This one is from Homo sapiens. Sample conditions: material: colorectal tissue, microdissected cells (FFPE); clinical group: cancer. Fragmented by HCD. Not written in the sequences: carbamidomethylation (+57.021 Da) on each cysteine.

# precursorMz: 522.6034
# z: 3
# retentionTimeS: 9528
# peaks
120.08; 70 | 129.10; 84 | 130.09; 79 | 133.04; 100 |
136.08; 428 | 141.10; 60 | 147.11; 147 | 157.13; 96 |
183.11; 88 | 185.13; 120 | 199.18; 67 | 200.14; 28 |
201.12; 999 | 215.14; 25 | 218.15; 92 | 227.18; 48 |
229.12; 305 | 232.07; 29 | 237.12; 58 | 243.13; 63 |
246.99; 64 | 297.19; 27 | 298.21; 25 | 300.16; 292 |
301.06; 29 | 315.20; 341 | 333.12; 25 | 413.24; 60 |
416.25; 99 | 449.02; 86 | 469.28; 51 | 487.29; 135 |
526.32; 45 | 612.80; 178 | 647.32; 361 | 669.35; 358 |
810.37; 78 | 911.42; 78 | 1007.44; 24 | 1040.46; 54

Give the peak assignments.
y1-H2O at 129.10, y1-NH3 at 130.09, imm(C(cam)) at 133.04, imm(Y) at 136.08, y1 at 147.11, internal LA-CO at 157.13, internal LA at 185.13, internal LL-CO at 199.18, y2-H2O at 200.14, a2 at 201.12, internal LE-CO at 215.14, y2 at 218.15, internal LL at 227.18, b2 at 229.12, internal CA at 232.07, internal LE at 243.13, y3-H2O at 297.19, internal LAL at 298.21, b3 at 300.16, y3 at 315.20, internal CAT at 333.12, b4 at 413.24, y4 at 416.25, y5-H2O at 469.28, y5 at 487.29, b5 at 526.32, y6 at 647.32, y12²⁺ at 669.35, y8 at 911.42

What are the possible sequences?
DLALLETYCATPAK (confidence 0.99)

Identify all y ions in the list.
y1, y2, y3, y4, y5, y6, y8 and y12.